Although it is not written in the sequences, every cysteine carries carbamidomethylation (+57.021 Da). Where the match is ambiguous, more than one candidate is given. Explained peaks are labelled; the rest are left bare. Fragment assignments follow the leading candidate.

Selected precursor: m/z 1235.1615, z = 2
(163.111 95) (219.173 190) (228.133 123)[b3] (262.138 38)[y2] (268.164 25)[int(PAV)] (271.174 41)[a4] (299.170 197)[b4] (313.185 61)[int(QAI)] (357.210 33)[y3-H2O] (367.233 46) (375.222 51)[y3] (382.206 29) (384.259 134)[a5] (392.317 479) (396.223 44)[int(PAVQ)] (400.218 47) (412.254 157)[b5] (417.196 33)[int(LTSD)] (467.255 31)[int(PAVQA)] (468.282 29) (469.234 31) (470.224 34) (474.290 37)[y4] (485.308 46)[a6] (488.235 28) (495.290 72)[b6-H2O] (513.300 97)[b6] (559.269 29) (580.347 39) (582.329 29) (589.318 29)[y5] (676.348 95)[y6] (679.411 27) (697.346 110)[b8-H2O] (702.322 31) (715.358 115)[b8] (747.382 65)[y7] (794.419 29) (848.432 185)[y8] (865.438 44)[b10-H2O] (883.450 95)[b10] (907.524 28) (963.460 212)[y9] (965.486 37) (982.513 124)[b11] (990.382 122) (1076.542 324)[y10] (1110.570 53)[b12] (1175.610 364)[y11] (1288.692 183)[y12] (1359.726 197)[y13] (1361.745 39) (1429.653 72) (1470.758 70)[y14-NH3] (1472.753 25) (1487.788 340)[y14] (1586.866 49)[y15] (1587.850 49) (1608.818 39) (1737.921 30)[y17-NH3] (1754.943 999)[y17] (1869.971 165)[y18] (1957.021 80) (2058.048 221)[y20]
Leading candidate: GVAALTSDPAVQAIVLDTASDVLDK
Reliability: very strong, 99%
Mods: none; Formula: C107H181N27O39; Theoretical neutral mass: 2468.3010 Da; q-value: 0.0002; Protein: Talin-1 (TLN1, Q9Y490); Residues: 1137-1161; Protein's organism: Homo sapiens; Precursor neutral mass: 2468.308 Da; Residues the ladder does not order: G1-A3, P9-A10, D24-K25

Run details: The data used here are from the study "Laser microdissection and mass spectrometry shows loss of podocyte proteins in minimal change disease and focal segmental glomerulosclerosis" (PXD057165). The analysed material came from Homo sapiens. FFPE kidney sections on PEN slides, deparaffinized; glomeruli laser-microdissected; proteins extracted by heating at 98°C in Tris/zwittergent, reduced with TCEP, alkylated with iodoacetamide, digested with trypsin/LysC; label-free LC-MS/MS on Q Exactive. The protein sample was treated with trypsin for digestion. Spectra were acquired on Q Exactive.